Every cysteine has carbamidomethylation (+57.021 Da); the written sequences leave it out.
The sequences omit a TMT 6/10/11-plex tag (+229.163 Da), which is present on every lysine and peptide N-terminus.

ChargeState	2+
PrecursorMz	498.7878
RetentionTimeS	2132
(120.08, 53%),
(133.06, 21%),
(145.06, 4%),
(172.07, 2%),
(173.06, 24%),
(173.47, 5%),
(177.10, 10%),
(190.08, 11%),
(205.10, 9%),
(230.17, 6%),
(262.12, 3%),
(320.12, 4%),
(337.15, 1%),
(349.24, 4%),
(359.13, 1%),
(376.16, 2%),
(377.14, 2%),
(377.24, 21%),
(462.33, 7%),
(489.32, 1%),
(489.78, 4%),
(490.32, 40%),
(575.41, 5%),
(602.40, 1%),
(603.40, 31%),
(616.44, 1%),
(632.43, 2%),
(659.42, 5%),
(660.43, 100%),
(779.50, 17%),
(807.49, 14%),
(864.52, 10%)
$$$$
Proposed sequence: FLLGFGN
Estimated probability: 90%
Next best: FILGFGN (5%)
Mass alone cannot separate the I and L versions.
PTMs: only the fixed ones | Precursor mass error: -3.3 ppm | Backbone bonds with an ion: 6 of 6 | Stretches of unproven order: none
Ions assigned (first sequence): 660.43 (b4) | 120.08 (imm. F) | 490.32 (b2) | 603.40 (b3) | 173.06 (y2-NH3) | 133.06 (y1) | 377.24 (b1) | 779.50 (a5) | 807.49 (b5) | 190.08 (y2) | 177.10 (int. GF-CO) | 864.52 (b6) | 205.10 (int. GF) | 462.33 (a2) | 230.17 (tag ion) | 575.41 (a3) | 349.24 (a1) | 320.12 (y3-NH3) | 489.78 (precursor-H2O^2+) | 262.12 (int. GFG) | 376.16 (y4-H2O) | 172.07 (y2-H2O) | 632.43 (a4) | 377.14 (y4-NH3) | 337.15 (y3)

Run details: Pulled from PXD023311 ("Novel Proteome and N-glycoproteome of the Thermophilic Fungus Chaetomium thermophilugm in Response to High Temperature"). organism=Thermochaetoides thermophila. Recorded for this sample: strain: CGMCC 3.17990; material: mycelium; medium: CCM medium; time: 3 days growth; temperature: 30, 50 and 55 °C mixed in one TMT set; fraction: 12. The proteins underwent trypsin digestion. Measured on Q Exactive Plus (HCD).